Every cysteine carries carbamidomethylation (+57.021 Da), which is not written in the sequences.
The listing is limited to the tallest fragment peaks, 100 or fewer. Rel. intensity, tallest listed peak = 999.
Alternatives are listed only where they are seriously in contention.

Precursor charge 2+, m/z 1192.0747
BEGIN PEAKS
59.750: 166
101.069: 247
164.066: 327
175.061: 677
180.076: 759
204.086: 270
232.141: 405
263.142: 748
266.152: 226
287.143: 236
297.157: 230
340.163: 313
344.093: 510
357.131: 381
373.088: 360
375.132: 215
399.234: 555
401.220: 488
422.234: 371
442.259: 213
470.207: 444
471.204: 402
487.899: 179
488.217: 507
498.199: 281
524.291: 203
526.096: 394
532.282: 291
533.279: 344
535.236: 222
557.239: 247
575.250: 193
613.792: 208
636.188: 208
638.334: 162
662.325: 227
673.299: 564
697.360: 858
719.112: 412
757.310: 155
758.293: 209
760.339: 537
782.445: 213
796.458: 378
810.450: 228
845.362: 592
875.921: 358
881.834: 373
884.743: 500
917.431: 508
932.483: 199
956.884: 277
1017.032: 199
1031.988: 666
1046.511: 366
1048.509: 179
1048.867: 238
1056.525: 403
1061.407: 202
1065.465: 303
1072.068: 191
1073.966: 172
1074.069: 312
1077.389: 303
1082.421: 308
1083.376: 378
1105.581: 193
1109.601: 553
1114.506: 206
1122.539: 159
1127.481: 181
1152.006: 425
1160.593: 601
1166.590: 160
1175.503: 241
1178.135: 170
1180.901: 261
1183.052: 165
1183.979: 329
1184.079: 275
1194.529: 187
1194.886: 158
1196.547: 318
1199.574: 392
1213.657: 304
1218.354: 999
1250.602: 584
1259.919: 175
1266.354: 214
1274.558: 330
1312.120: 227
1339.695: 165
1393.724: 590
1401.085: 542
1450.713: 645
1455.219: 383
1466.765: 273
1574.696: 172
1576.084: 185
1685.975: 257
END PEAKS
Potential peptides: {"[Acetyl]-MNSLSEANTHFALDLFQQFK": "99%"}
Theoretical neutral mass: 2382.1314 Da
Precursor error: +1.4 ppm
Matched intensity: 20%
Cleavages seen: 11 of 19
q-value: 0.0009
Residues whose order the peaks leave open: M1-S3, E6-T9, L13-D14, Q18-K20
Matched peaks:
ion	m/z
y5	697.360
y11	1393.724
b12²⁺	673.299
y9	1109.601
b16²⁺	917.431
b4	488.217
b4-H2O	470.207
y3	422.234
y4-NH3	533.279
b11	1274.558
b5-H2O	557.239
y6	810.450
b3	375.132
b7-NH3	758.293
b5	575.250
b10	1127.481
parent-H2O²⁺	1183.052
b7-H2O	757.310

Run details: The sample originates from Equus caballus. The proteins had been digested by trypsin. Fragmented by CID.